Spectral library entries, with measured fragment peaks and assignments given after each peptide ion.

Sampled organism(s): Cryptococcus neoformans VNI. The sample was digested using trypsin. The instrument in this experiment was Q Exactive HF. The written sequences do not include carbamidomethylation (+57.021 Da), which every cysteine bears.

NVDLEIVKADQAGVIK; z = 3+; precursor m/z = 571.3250
70.066,7
72.081,27 imm(V)
84.081,3 imm(K-NH3)
86.097,37 imm(L/I)
87.056,10 a1
88.040,35 imm(D)
102.055,2 imm(E)
110.072,4
120.081,6
127.087,3
129.102,17 y1-H2O
130.086,3 y1-NH3
136.076,5
141.102,6
147.113,11 y1
169.097,10
185.165,3
186.124,100 a2
187.108,5 internal VD-CO
201.123,5 internal DL-CO
214.119,31 b2
215.103,2 internal VD
229.118,5 internal DL
237.124,4
243.134,3 internal LE
244.165,3 y5++
260.197,7 y2
329.146,5 b3
358.160,10 internal DLE
465.275,3 y9++
471.246,5 internal DLEI
514.807,3 y10++
515.781,5
559.973,2
635.872,5 y12++
692.413,6 y13++
730.409,3 y7
749.926,23 y14++
801.447,3 y8
804.456,3
Probability correct: 99%

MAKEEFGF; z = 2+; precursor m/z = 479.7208
56.050,26
61.011,7
70.066,7
72.081,18
74.061,5
84.081,16 imm(K-NH3)
86.097,36
102.055,4 imm(E)
104.053,100 imm(M)
120.081,82 imm(F)
129.102,17
130.069,8
166.086,99 y1
173.128,3
175.090,33 a2
177.102,17
199.181,5
200.140,3 internal AK
203.085,19 b2
205.097,8 y2-H2O
212.751,15
215.139,4
223.108,63 y2
243.133,6
354.672,3
370.176,7 y3
383.183,3
406.160,5 internal EEF
442.210,4 b4-H2O
455.719,6
458.226,3 internal AKEE
460.221,4 b4
534.253,4 internal KEEF
589.264,6 b5
591.276,6
605.294,4
736.332,7 b6
756.355,16 y6
793.354,6 b7
827.392,13 y7
Probability correct: 99%

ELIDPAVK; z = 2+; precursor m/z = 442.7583
70.066,2 imm(P)
72.081,2 imm(V)
84.045,3 imm(E-H2O)
84.081,2 imm(K-NH3)
86.097,100 imm(L/I)
102.055,3 a1
120.081,20
129.066,2
129.102,4 y1-H2O
130.086,4 y1-NH3
147.113,10 y1
169.097,3 internal PA
191.118,6
197.129,29
199.181,3
201.123,4 internal ID-CO
212.565,10
212.577,4
215.139,30 a2
219.113,3
225.123,11 b2-H2O
229.118,19 internal ID
243.134,7 b2
246.181,6 y2
268.166,5 internal PAV
284.124,4 internal DPA
310.212,9
317.218,3 y3
321.695,4 y6++
338.207,7 b3-H2O
383.192,3 internal DPAV
407.229,3
414.271,75 y4
453.234,3 b4-H2O
496.276,2
529.298,38 y5
550.286,2 b5-H2O
642.382,22 y6
666.310,5
737.343,2
Probability correct: 99%

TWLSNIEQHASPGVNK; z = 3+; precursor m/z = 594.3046
70.066,4 imm(P)
72.081,9 imm(V)
74.061,13 y1++
84.045,4 imm(E-H2O)
86.097,19 imm(L/I)
87.056,4 imm(N)
101.071,3 imm(Q)
129.066,19
129.102,6 y1-H2O
130.065,8
130.086,3 y1-NH3
132.081,15
147.113,6 y1
159.092,4 imm(W)
173.092,3
173.128,3
187.087,18
201.087,12
212.655,14
212.668,13
244.129,3 y2-NH3
260.139,95 a2
261.156,13 y2
272.176,3
284.160,4
288.134,100 b2
315.166,6 internal LSN
400.255,4
401.218,8 b3
428.250,3 internal LSNI
494.582,3
514.298,17 y5
601.329,8 y6
647.330,5 y12++
672.366,4 y7
690.846,15 y13++
738.385,3 y14-H2O++
738.882,3 y14-NH3++
741.368,4
747.388,22 y14++
Probability correct: 99%